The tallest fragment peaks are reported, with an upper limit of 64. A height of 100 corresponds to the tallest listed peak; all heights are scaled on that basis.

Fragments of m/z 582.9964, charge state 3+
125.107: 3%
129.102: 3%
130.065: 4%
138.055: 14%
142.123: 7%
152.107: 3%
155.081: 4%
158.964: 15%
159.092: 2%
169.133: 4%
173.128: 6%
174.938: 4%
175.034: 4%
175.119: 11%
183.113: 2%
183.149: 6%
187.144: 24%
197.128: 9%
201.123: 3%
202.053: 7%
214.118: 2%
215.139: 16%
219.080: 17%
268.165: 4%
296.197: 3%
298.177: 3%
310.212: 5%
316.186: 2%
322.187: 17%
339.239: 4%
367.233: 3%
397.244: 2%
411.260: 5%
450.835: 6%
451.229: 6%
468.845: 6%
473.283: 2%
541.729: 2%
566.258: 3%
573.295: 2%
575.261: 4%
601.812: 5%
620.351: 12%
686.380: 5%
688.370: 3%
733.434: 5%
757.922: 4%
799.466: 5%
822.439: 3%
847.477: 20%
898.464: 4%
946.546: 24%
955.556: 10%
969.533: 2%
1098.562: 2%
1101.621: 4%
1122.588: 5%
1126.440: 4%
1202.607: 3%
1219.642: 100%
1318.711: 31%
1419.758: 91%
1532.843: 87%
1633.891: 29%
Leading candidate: LTITVPSTVIRDEFR
Estimated probability: 99%
Modified residues: none
Formula: C78H131N21O24
Theoretical neutral mass: 1745.9676 Da
Matched intensity: 66%
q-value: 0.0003
Organism: Candidatus Nitrosocaldus
Observed mass: 1745.967 Da
Order taken from the database: S7-R11
Explained peaks: 173.128 int. TV-CO; 175.119 y1; 183.113 int. TV-H2O; 187.144 a2; 197.128 b2-H2O; 201.123 int. TV; 215.139 b2; 298.177 int. TVP; 310.212 b3-H2O; 316.186 int. TIT; 322.187 y2; 411.260 b4-H2O; 451.229 y3; 566.258 y4; 601.812 y10-NH3++; 757.922 y13-H2O++; 1122.588 y9; 1202.607 y10-NH3; 1219.642 y10; 1318.711 y11; 1419.758 y12; 1532.843 y13; 1633.891 y14

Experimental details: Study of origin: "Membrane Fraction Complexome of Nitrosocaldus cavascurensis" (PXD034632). Biological source: Candidatus Nitrosocaldus cavascurensis. Recorded for this sample: material: cell membrane fraction; medium: freshwater medium with 1 mM ammonium chloride and 1 mM pyruvate; setting: bioreactor batch culture at 68 °C, pH 7.0; extract: n-dodecyl-beta-D-maltoside solubilized membrane proteins, blue-native PAGE gel bands. Proteolytic enzyme: trypsin. What were the spectra measured on? Q Exactive HF. Charge deconvolution was applied to those fragments whose charge was readable.